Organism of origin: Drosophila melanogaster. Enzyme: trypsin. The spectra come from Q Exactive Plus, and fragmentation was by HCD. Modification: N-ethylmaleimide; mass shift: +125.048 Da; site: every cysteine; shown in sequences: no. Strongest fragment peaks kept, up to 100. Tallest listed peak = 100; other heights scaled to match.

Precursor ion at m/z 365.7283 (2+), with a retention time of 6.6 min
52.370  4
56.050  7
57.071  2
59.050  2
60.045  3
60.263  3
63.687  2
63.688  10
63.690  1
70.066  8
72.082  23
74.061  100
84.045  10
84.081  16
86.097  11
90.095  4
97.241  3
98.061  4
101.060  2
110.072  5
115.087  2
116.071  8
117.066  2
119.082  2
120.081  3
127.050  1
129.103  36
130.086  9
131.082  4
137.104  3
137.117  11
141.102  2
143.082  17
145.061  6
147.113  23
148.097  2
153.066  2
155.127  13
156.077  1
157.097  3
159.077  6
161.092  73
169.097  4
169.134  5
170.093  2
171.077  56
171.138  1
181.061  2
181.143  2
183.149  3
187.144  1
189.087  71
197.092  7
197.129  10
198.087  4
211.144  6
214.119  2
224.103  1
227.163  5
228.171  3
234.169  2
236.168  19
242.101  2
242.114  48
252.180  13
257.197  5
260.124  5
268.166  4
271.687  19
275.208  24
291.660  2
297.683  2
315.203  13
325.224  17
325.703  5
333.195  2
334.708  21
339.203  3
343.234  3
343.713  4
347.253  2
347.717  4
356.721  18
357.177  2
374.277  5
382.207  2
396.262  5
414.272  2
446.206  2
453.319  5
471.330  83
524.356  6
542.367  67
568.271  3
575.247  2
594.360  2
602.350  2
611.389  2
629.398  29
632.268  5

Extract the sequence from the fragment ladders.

The precursor m/z of 365.7283 at charge 2+ translates to a neutral mass of 729.442 Da.

y ions: C-terminus first, starting mass water plus a proton (19.018):
y1 147.113: +128.095 = K
y2 275.208: +128.095 = K
y3 374.277: +99.069 = V
y4 471.330: +97.053 = P
y5 542.367: +71.037 = A
y6 629.398: +87.031 = S
Beyond the last y ion, up to the whole peptide (MH+): 101.05 = T

b series, N-terminal end first, starting from the mass of a proton (1.007):
b2 189.087: +188.080 = possibly G + M, or S + T
b3 260.124: +71.037 = A
b4 357.177: +97.053 = P
The whole peptide (MH+ - H2O) lies 355.26 above the last b ion, matching an unresolved gap

The peptide in the match is TSAPVKK, at 729.438 Da by calculation.

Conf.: very strong
Peak labels: 60.05 immonium S | 70.07 immonium P | 72.08 immonium V | 74.06 a1 | 84.08 immonium K-NH3 | 129.10 y1-H2O | 130.09 y1-NH3 | 131.08 int(SA-CO) | 141.10 int(AP-CO) | 147.11 y1 | 159.08 int(SA) | 161.09 a2 | 169.10 int(AP) | 169.13 int(PV-CO) | 171.08 b2-H2O | 189.09 b2 | 197.13 int(PV) | 228.17 int(VK) | 236.17 y4++ | 242.11 b3-H2O | 257.20 y2-H2O | 260.12 b3 | 268.17 int(APV) | 271.69 y5++ | 275.21 y2 | 315.20 y6++ | 325.22 int(PVK) | 356.72 precursor-H2O++ | 357.18 b4 | 374.28 y3 | 396.26 int(APVK) | 453.32 y4-H2O | 471.33 y4 | 542.37 y5 | 611.39 y6-H2O | 629.40 y6